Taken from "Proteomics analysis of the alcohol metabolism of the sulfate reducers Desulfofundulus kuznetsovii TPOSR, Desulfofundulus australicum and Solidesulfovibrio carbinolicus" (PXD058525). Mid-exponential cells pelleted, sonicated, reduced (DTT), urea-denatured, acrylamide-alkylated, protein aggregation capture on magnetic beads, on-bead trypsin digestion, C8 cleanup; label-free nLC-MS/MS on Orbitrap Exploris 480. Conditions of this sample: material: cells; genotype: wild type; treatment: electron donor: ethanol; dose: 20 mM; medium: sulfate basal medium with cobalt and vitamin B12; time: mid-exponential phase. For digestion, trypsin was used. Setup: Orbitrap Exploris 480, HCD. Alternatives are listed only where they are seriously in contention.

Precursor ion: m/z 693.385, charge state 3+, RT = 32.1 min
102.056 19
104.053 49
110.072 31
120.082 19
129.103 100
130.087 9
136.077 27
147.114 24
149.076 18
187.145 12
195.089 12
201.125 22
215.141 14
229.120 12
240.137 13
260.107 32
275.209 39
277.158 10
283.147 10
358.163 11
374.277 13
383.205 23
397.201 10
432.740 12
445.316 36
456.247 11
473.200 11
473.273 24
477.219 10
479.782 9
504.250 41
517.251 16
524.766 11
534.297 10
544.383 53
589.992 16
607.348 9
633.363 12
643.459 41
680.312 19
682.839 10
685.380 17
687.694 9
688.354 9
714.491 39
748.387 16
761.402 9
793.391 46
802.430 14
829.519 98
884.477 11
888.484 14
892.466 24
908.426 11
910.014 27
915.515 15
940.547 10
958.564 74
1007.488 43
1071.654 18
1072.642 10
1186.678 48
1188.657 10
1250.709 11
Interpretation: MQKEYLVDLEDAVVAVKK (confidence 0.99)
Modifications: none
Calculated monoisotopic mass: 2077.1129 Da
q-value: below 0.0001
From protein: DUF1269 domain-containing protein (C3Y92_15090, A0A4P6HMQ2)
Location: 25-42
Residues whose order the peaks leave open: M1-Q2, K3-E4
Fragment annotation: 102.056 -> Imm-E, 104.053 -> Imm-M, 129.103 -> y1-H2O, 130.087 -> y1-NH3, 136.077 -> Imm-Y, 147.114 -> y1, 201.125 -> internal DL-CO, 229.120 -> internal DL, 260.107 -> b2, 275.209 -> y2, 277.158 -> internal YL, 358.163 -> internal DLE, 374.277 -> y3, 397.201 -> b6²⁺, 445.316 -> y4, 479.782 -> y9²⁺, 504.250 -> b8²⁺, 517.251 -> b4, 534.297 -> internal KEYL, 544.383 -> y5, 643.459 -> y6, 680.312 -> b5, 714.491 -> y7, 793.391 -> b6, 829.519 -> y8, 892.466 -> b7, 910.014 -> y16²⁺, 940.547 -> y9-H2O, 958.564 -> y9, 1007.488 -> b8, 1071.654 -> y10, 1186.678 -> y11